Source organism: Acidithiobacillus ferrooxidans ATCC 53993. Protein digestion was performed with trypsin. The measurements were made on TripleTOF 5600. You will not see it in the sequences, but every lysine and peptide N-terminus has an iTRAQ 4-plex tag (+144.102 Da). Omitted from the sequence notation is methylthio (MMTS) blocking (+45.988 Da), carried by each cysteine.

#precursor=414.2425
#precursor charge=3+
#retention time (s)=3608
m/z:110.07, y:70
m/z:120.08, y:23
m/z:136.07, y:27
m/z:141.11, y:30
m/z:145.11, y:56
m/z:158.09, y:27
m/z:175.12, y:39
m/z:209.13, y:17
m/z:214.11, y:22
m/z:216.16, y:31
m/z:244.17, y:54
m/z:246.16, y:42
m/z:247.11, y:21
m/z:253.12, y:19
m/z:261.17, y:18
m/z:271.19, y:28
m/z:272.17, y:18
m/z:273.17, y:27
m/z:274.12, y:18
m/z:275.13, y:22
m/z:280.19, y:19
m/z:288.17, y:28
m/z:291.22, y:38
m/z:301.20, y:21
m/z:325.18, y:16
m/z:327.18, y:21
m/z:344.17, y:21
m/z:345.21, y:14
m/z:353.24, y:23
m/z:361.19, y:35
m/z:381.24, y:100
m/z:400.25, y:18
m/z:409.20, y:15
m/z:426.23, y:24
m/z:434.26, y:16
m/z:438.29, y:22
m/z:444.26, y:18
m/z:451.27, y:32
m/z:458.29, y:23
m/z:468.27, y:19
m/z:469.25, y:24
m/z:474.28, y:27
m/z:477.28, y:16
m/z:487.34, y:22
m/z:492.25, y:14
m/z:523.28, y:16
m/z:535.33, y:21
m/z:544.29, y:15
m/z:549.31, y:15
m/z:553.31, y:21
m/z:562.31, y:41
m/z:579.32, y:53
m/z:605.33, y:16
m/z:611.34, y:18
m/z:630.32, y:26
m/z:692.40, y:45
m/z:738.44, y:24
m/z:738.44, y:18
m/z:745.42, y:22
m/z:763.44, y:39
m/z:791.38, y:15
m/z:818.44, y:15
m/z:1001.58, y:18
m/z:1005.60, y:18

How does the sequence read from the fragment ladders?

The precursor is at m/z 414.2425, its charge is 3+, and its neutral mass is 1239.706 Da.

y ions, from the C-terminus, starting at water plus a proton (19.018):
y1 175.12: +156.10 = R
y3 451.27: +276.15 = maybe L/I + Y; order not shown
y4 579.32: +128.05 = Q
y5 692.40: +113.08 = L/I
y6 763.44: +71.04 = A
Between the last y ion and the whole peptide (MH+): 477.27 = a stretch of undetermined residues

Stepping through the b ions from the N-terminus, beginning from a proton (1.007):
b1 244.17: +243.16 = V with the terminal +144.10
b2 381.24: +137.07 = H

Between the cleavages of b 381.24 and y 763.44, by the precursor mass: 97.04 = P

Combined: VHPALQ[gap 276.15]R. These steps give only the mass of each gap. Leu and Ile weigh the same, so both are written L.

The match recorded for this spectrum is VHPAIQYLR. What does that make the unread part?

Gap 276.15 -> YL (276.147)
The peptide's calculated mass is 1239.721 Da.

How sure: 99%
Identified fragments:
110.07	immonium H
136.07	immonium Y
158.09	y1-NH3
175.12	y1
244.17	b1
353.24	a2
381.24	b2
451.27	y3
477.28	b7++
579.32	y4
692.40	y5
763.44	y6